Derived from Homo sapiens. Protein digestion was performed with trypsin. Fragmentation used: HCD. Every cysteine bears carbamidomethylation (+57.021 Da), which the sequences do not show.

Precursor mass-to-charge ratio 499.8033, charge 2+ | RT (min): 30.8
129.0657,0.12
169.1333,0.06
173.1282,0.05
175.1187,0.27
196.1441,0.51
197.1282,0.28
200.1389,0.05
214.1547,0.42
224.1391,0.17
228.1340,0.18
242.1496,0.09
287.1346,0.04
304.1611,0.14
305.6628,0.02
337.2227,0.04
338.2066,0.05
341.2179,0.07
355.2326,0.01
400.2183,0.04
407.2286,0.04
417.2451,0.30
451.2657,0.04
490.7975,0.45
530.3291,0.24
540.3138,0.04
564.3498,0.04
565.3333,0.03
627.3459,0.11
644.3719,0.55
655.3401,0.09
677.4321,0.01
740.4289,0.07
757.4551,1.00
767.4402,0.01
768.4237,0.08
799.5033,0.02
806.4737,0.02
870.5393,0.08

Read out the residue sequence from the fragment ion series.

Precursor (2+) at m/z 499.8033: neutral mass 997.592 Da.

y-ion series, C-terminus onward, starting at 19.018 (water plus a proton):
y1 175.1187: +156.1009 = R
y2 304.1611: +129.0424 = E
y3 417.2451: +113.0840 = L/I
y4 530.3291: +113.0840 = L/I
y5 644.3719: +114.0428 = N
y6 757.4551: +113.0832 = L/I
y7 870.5393: +113.0842 = L/I
The whole peptide (MH+) lies 128.06 above the last y ion, matching Q

The b series goes from the N-terminus, and its starting value is a proton (1.007):
b2 242.1496: +241.1423 = a mass that would fit L/I + Q
b3 355.2326: +113.0830 = L/I

Result: QILNIIER, 997.592 Da (calculated). The ladders do not distinguish L from I.

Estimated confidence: 0.99
Fragment assignments: 175.1187 y1, 304.1611 y2, 417.2451 y3, 530.3291 y4, 644.3719 y5, 757.4551 y6, 870.5393 y7, 242.1496 b2, 355.2326 b3, 287.1346 y2-NH3, 400.2183 y3-NH3, 627.3459 y5-NH3, 740.4289 y6-NH3, 224.1391 b2-H2O, 337.2227 b3-H2O, 338.2066 b3-NH3, 451.2657 b4-H2O, 564.3498 b5-H2O, 565.3333 b5-NH3, 677.4321 b6-H2O, 806.4737 b7-H2O, 214.1547 a2, 490.7975 p-H2O++, 200.1389 int(LN-CO), 228.1340 int(LN), 341.2179 int(ILN)